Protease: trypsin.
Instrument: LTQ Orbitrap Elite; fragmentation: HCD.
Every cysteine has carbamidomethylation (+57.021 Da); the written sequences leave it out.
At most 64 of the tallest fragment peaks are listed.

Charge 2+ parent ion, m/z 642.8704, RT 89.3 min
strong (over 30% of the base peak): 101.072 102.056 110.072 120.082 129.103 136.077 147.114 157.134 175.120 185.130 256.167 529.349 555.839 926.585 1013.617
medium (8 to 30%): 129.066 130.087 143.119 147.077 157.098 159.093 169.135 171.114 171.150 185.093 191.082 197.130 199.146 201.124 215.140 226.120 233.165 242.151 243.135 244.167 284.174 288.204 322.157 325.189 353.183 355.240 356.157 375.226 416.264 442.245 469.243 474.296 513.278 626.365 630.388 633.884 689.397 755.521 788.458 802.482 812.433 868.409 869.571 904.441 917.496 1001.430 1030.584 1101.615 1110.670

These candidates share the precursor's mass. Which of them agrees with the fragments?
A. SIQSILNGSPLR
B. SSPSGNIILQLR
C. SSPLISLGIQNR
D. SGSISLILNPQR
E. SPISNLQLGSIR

Answer B: SSPSGNIILQLR. Ion matches (b and y): 3 for A, 9 for B, 4 for C, 1 for D and 3 for E.

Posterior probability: 99%
Interpreted peaks: [(101.072, "Q immonium"), (147.077, "a2"), (175.120, "y1"), (288.204, "y2"), (356.157, "internal PSGN"), (416.264, "y3"), (469.243, "internal PSGNI"), (529.349, "y4"), (555.839, "y10^2+"), (755.521, "y6"), (926.585, "y8"), (1013.617, "y9"), (1110.670, "y10")]
Apparently also in the isolation window: IAALESAGVVVEK, 2+, precursor 643.37. Ions: y1 147.114, b2 185.130, b3 256.167, y3 375.226, y4 474.296, y6 630.388, y8 788.458, y9 917.496, y10 1030.584, y11 1101.615